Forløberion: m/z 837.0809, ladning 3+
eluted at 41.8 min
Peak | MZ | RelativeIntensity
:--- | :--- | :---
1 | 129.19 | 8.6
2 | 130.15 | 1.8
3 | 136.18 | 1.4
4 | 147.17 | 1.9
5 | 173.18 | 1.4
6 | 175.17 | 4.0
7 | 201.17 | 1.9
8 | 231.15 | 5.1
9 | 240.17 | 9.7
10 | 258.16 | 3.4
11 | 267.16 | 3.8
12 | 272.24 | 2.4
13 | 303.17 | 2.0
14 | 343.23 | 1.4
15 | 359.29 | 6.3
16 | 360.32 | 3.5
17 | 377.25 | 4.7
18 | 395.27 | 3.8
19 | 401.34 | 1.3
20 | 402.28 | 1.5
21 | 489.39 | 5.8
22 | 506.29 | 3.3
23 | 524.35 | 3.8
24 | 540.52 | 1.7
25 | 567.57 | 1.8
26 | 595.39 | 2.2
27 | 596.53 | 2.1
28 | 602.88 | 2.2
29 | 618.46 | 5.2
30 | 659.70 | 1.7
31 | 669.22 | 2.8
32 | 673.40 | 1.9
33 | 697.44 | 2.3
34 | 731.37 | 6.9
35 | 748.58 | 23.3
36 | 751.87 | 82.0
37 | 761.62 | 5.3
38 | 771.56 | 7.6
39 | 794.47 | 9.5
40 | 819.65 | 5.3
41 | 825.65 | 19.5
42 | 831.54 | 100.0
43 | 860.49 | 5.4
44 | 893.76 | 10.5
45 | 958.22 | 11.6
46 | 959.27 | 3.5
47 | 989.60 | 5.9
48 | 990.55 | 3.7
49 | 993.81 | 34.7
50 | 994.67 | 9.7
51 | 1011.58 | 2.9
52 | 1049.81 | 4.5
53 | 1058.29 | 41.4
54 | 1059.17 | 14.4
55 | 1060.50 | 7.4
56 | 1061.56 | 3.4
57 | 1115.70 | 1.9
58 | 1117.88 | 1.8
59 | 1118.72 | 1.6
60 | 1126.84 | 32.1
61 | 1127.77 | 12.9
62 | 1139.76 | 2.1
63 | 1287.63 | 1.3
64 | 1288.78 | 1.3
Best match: EKHEAEVQRDNLAEELESVAGR
Estimated probability: 0.99
Not ruled out: -
Calculated mass: 2508.2205 Da
Precursor mass error: +0.2 ppm
Explained intensity: 74%
Cleavages seen: 17 of 21
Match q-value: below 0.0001
From protein: Nestin (Nes, Q6P5H2)
Taxon: Mus musculus
Ions assigned:
y1: 175.17
y3: 303.17
y5: 489.39
y6: 618.46
y7: 731.37
y8: 860.49
y9: 989.60
y10: 1060.50
y12: 1287.63
y16^2: 893.76
y17^2: 958.22
y18^2: 993.81
y19^2: 1058.29
y20^2: 1126.84
y21^3: 794.47
b2: 258.16
b3: 395.27
b4: 524.35
b5: 595.39
b11^2: 669.22
b14^2: 825.65
b20^2: 1139.76
b2-H2O: 240.17
b3-H2O: 377.25
b4-H2O: 506.29
y20^3 or b13-H2O^2: 751.87
precursor-H2O^3: 831.54
y9 13C: 990.55
y10 13C: 1061.56
y12 13C: 1288.78

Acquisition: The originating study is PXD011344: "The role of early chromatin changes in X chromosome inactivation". The material is from Mus musculus. Nuclear extracts, anti-FLAG M2 magnetic bead IP, on-bead trypsin/LysC digestion, C18 StageTip desalting; nano-LC on 50 cm C18 column, 100 min gradient, Orbitrap Fusion with HCD fragmentation and ion trap MS2; label-free quantification. Recorded for this sample: strain: TX1072 female embryonic stem cell line or derived clone; material: embryonic stem cell nuclear extract; extract: anti-FLAG immunoprecipitation, on-bead digest. Enzyme: trypsin. Mass spectrometer: Orbitrap Fusion. Fragmentation method: HCD. Fragment tolerance: 0.5 m/z.